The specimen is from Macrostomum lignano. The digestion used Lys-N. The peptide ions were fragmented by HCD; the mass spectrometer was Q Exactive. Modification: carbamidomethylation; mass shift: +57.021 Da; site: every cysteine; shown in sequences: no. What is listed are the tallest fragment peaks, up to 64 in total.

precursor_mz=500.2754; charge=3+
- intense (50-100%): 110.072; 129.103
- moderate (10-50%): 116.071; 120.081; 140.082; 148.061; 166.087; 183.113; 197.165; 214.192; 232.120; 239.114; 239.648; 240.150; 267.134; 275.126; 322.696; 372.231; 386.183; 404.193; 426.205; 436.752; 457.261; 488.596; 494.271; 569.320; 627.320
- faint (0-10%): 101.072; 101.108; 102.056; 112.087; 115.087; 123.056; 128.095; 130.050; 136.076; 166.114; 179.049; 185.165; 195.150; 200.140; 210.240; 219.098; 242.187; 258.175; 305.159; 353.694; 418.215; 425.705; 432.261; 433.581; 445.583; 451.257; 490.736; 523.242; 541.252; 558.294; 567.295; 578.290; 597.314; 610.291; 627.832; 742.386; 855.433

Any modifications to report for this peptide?
No, there is none to report.

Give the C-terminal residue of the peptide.
The residue is glutamate (E).

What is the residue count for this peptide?
Residues: 12.

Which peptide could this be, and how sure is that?
QVRQDIDRRIAE (99%)

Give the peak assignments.
148.061: y(1)
219.098: y(2)
322.696: y(5)^2
436.752: y(7)^2
558.294: y(9)^2
627.320: b(5)
855.433: b(7)
130.050: y(1)-H2O
742.386: y(6)-NH3
627.832: y(10)-NH3^2
610.291: b(5)-NH3
305.159: b(5)-H2O^2
101.072: a(1)
200.140: a(2)
102.056: Imm-E
112.087: Imm-R-NH3

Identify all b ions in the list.
b5 and b7.